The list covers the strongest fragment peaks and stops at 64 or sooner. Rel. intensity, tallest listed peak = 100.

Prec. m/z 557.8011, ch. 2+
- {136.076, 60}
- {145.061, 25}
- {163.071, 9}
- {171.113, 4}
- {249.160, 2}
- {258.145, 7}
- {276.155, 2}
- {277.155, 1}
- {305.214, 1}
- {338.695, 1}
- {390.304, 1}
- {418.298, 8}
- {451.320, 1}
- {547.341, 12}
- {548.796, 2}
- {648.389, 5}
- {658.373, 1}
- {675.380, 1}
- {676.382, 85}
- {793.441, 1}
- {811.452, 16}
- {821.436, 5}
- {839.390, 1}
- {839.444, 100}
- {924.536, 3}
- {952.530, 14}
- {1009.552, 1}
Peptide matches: {"[TMTpro]-LEEYLGS": "very high, 99%"}
Calculated mass: 1113.5878 Da
Backbone bonds with an ion: 6 of 6
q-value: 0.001
Fragment ions: 163.071 = y(2), 276.155 = y(3), 418.298 = b(1), 547.341 = b(2), 676.382 = b(3), 839.444 = b(4), 952.530 = b(5), 1009.552 = b(6), 145.061 = y(2)-H2O, 258.145 = y(3)-H2O, 658.373 = b(3)-H2O, 821.436 = b(4)-H2O, 390.304 = a(1), 648.389 = a(3), 811.452 = a(4), 924.536 = a(5), 548.796 = p-H2O++, 171.113 = internal LG, 249.160 = internal YL-CO, 277.155 = internal YL, 136.076 = imm(Y), 305.214 = cleaved tag

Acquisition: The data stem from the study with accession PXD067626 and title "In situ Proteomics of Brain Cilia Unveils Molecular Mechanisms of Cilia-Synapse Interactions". The biological material was derived from Mus musculus. Sample details: extract: streptavidin-enriched biotinylated proteins; fraction: fraction 3. Enzyme used for proteolysis: trypsin. Fragmentation method: HCD.